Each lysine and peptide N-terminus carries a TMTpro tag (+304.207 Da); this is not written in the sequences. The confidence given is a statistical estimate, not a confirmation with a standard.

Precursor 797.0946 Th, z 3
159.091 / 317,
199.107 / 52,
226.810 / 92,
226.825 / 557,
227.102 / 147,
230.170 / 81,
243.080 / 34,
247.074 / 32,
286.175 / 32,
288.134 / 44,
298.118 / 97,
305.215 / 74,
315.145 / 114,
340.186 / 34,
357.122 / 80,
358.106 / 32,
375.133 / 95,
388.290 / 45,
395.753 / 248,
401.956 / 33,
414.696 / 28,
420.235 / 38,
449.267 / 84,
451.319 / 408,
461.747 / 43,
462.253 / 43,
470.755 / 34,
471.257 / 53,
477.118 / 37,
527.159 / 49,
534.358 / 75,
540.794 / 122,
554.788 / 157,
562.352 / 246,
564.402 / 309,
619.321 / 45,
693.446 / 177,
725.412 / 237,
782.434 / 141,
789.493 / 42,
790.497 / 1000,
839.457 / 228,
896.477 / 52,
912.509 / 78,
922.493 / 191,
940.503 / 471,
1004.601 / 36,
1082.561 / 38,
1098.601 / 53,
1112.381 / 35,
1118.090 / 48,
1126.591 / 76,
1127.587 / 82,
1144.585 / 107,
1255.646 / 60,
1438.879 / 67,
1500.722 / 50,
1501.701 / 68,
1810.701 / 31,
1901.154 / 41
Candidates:
#1 GSLYGGTWQMDVPELK, 99%
Mods: only the fixed ones | Calculated mass: 2388.2645 Da | Share of listed intensity explained: 67% | Cleavages seen: 12 of 15 | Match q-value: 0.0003 | Measured neutral mass: 2388.262 Da
Assigned peaks: 451.319 (y1), 564.402 (y2), 693.446 (y3), 790.497 (y4), 395.753 (y4 2+), 1004.601 (y6), 449.267 (b2), 562.352 (b3), 725.412 (b4), 782.434 (b5), 839.457 (b6), 940.503 (b7), 1126.591 (b8), 922.493 (b7-H2O), 534.358 (a3), 912.509 (a7), 199.107 (int(PE-CO)), 227.102 (int(PE)), 247.074 (int(MD)), 288.134 (int(TW)), 315.145 (int(WQ)), 340.186 (int(PEL)), 375.133 (int(QMD)), 159.091 (imm W), 305.215 (cleaved tag), 1127.587 (b8 M+1)

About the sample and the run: The digest was prepared with trypsin. For these measurements the instrument was Orbitrap Fusion Lumos.